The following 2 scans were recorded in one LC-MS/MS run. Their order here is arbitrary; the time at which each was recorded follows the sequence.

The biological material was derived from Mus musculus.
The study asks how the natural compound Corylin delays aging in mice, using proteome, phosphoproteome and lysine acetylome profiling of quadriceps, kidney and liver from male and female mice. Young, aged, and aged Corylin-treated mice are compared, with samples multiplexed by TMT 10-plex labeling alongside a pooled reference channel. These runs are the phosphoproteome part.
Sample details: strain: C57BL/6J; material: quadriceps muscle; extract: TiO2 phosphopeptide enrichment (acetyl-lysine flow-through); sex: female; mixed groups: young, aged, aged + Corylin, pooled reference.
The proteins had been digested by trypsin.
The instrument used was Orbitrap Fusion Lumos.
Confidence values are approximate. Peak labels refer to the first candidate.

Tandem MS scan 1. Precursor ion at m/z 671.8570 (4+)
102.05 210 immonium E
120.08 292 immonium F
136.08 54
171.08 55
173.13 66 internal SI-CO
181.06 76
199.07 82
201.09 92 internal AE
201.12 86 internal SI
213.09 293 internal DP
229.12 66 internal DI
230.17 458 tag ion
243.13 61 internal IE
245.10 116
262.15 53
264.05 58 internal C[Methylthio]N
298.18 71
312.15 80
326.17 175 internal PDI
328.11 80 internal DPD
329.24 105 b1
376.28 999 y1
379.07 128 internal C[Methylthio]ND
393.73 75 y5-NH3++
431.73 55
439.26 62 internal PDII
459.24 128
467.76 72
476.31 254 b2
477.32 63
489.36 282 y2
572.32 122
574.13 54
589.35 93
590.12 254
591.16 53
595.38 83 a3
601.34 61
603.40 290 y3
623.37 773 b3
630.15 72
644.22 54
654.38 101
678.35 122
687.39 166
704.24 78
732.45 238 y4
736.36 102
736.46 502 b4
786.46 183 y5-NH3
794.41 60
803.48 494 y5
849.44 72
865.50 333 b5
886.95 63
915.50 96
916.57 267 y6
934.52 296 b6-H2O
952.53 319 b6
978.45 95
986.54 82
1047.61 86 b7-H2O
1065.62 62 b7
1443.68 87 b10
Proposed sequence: [TMT6plex]-VFFIESIC[Methylthio]NDPDIIAENIK[TMT6plex] (firm)
Recorded at 86.2 min

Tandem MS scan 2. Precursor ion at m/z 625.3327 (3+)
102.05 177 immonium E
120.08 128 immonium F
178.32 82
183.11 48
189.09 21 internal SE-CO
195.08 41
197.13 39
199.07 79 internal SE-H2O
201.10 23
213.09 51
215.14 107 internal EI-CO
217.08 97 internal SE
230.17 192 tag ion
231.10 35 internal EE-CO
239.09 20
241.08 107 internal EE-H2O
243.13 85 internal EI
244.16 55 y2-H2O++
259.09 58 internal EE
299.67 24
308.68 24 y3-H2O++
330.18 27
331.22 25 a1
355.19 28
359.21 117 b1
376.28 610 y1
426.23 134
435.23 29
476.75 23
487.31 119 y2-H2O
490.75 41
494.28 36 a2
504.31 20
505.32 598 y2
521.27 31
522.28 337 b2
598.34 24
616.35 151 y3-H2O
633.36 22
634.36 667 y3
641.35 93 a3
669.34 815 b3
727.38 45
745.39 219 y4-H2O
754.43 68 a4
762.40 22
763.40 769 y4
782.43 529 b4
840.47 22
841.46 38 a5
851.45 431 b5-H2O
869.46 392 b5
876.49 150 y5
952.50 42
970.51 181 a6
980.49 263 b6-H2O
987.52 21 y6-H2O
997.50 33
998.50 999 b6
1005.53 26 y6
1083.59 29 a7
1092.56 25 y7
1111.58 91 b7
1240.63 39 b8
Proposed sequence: [TMT6plex]-EYFLSEIEEEK[TMT6plex] (firm)
Recorded at 69.4 min